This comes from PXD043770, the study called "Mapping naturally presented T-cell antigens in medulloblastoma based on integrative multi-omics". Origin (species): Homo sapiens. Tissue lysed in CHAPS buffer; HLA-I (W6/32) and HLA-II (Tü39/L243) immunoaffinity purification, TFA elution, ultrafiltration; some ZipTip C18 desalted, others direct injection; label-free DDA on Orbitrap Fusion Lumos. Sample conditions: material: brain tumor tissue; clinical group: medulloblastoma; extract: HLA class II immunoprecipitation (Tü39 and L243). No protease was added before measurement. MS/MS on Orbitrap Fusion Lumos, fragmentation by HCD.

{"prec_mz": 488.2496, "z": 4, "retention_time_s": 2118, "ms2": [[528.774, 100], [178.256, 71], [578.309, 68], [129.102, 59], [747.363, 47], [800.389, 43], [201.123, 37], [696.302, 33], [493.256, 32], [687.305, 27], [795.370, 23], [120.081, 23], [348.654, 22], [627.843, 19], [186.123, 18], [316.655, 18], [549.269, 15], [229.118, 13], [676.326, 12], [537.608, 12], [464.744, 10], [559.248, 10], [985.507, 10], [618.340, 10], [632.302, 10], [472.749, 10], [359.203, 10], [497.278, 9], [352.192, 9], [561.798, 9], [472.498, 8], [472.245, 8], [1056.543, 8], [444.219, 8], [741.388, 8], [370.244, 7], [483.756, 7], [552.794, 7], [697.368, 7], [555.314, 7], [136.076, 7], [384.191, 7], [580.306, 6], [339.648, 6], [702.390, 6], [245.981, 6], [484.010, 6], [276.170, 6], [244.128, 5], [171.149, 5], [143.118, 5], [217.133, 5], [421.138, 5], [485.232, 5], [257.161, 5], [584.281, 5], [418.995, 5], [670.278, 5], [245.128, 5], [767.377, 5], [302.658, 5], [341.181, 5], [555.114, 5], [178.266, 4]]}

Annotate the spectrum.
ion	m/z
y4	444.219
y5 +D	559.248
y6 +Q	687.305
y7 +L	800.389
y8^2 +K	464.744
y9 +G	985.507
y9^2	493.256
y10 +A	1056.543
y10^2	528.774
y11^2 +V	578.309
y12^2 +V	627.843
b2 +FK	276.170
b5 +GSE	549.269
b6 +M(ox)	696.302
b6^2	348.654
b7 +V	795.370
y6-NH3	670.278
b6-CH4SO	632.302
b6-H2O^2	339.648
a7	767.377
precursor-CH4SO^4	472.245
internal-KG	186.123
internal-AGK	257.161
internal-KLQ	370.244
internal-GSEM(ox)	421.138
immonium F	120.081
precursor-CH4SO^4 M+1	472.498
precursor-CH4SO^4 M+2	472.749

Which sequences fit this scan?
FKGSEM(ox)VVAGKLQDRGPD
Posterior probability: 0.99

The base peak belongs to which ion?
That peak, m/z 528.774, is y10^2: the last 10 residues (AGKLQDRGPD), charge 2+.

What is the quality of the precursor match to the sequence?
The calculated m/z equals 488.2492; accordingly, the error equals +0.8 ppm.

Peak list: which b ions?
b2, b5, b6 and b7.

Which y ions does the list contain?
y4, y5, y6, y7, y8, y9, y10, y11 and y12.